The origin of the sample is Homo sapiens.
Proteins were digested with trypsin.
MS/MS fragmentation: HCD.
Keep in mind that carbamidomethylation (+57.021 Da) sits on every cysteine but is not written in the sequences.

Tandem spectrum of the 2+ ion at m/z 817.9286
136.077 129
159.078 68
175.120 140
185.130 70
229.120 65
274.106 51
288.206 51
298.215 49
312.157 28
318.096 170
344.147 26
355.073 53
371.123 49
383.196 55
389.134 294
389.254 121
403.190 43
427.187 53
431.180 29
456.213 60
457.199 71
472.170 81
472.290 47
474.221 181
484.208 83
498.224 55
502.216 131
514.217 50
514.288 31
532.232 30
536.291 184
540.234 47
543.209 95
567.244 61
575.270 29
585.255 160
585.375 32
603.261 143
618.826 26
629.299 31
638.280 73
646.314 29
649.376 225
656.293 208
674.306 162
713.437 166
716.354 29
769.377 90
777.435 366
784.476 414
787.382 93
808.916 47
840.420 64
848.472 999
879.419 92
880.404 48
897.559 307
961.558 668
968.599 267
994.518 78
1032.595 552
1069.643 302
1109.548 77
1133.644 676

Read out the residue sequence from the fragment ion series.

The neutral mass is 1633.843 Da for the 2+ precursor at m/z 817.9286.

Starting from water plus a proton (19.018), the y series reads from the C-terminus:
y1 175.120: +156.102 = R
y2 288.206: +113.086 = L/I
y3 389.254: +101.048 = T
y4 536.291: +147.037 = M(+15.99)
y5 649.376: +113.085 = L/I
y6 777.435: +128.059 = Q
y7 848.472: +71.037 = A
y8 961.558: +113.086 = L/I
y9 1032.595: +71.037 = A
y10 1133.644: +101.049 = T
From the final y ion to the full peptide (MH+): 501.21 = a stretch that the mass alone does not identify

The b ladder begins at 1.007 (a proton) and is read from the N-terminus:
b2 159.078: +158.071 = a gap (could be A + S, or G + T, in either order)
b3 274.106: +115.028 = D
b4 389.134: +115.028 = D
b5 502.216: +113.082 = L/I
b6 603.261: +101.045 = T
b7 674.306: +71.045 = A
b8 787.382: +113.076 = L/I

So far the sequence reads <gap 158.071>DDLTALAQLM(+15.99)TLR, with masses in place of the unread parts. L = Leu or Ile.

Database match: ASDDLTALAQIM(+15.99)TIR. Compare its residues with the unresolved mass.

Gap 158.071 -> AS (158.069)
Total: 1633.835 Da calculated, 1633.843 Da from the precursor.

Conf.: 99%
Ions assigned: 159.078 is b2, 175.120 is y1, 185.130 is int AL, 229.120 is int DL, 274.106 is b3, 288.206 is y2, 318.096 is int SDD, 344.147 is int DDL, 371.123 is b4-H2O, 389.134 is b4, 389.254 is y3, 431.180 is int SDDL, 472.290 is y4-CH4SO, 474.221 is a5, 484.208 is b5-H2O, 502.216 is b5, 536.291 is y4, 575.270 is a6, 585.255 is b6-H2O, 585.375 is y5-CH4SO, 603.261 is b6, 646.314 is a7, 649.376 is y5, 656.293 is b7-H2O, 674.306 is b7, 713.437 is y6-CH4SO, 769.377 is b8-H2O, 777.435 is y6, 784.476 is y7-CH4SO, 787.382 is b8, 840.420 is b9-H2O, 848.472 is y7, 897.559 is y8-CH4SO, 961.558 is y8, 968.599 is y9-CH4SO, 1032.595 is y9, 1069.643 is y10-CH4SO, 1133.644 is y10